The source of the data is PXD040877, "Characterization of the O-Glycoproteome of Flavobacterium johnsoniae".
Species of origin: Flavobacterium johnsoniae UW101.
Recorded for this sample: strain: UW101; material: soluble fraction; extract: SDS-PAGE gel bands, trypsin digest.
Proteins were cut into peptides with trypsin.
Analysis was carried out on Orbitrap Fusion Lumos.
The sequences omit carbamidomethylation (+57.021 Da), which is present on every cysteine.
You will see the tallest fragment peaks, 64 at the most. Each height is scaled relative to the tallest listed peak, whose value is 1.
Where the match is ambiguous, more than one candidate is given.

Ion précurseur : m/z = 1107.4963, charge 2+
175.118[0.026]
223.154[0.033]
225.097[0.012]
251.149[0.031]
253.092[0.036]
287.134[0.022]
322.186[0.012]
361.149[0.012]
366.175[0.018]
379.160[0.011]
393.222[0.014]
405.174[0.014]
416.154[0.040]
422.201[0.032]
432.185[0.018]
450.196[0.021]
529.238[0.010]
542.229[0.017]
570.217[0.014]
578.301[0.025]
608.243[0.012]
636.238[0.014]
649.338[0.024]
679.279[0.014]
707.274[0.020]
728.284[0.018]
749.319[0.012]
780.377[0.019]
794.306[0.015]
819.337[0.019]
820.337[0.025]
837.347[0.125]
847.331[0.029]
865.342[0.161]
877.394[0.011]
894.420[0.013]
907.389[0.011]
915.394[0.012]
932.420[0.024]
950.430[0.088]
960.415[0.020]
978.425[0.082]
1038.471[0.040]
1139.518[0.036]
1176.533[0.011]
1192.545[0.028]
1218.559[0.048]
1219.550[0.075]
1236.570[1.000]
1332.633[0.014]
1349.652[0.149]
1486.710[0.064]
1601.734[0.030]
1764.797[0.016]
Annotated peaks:
175.118  y1 +R
322.186  y2 +F
393.222  y3 +A
578.301  y5 +GQ
649.338  y6 +A
780.377  y7 +M
894.420  y8 +N
1038.471  y10 +SG
1139.518  y11 +T
1236.570  y12 +P
1349.652  y13 +L
1486.710  y14 +H
1601.734  y15 +D
1764.797  y16 +Y
287.134  b4
450.196  b5 +Y
728.284  b7 +YD
865.342  b8 +H
978.425  b9 +L
1176.533  b11 +PT
877.394  y8-NH3
1218.559  y12-H2O
1219.550  y12-NH3
1332.633  y13-NH3
432.185  b5-H2O
847.331  b8-H2O
960.415  b9-H2O
529.238  b10-H2O++
422.201  a5
837.347  a8
950.430  a9
223.154  HL-CO internal
225.097  DH-CO internal
251.149  HL internal
253.092  DH internal
366.175  DHL internal
379.160  SAGY internal
416.154  YDH internal
Candidate: ASAGYYDHLPTSGNMAGQAFR
Est. probability: 99%
Also possible: none found
Modifications: none
Calculated monoisotopic mass: 2212.9960 Da
Error: -8.1 ppm
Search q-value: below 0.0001
Source protein: Fumarate hydratase class I (Fjoh_0881, A5FLK6)
Organism: Flavobacterium johnsoniae
Order taken from the database: A1-G4, S12-G13, G17-Q18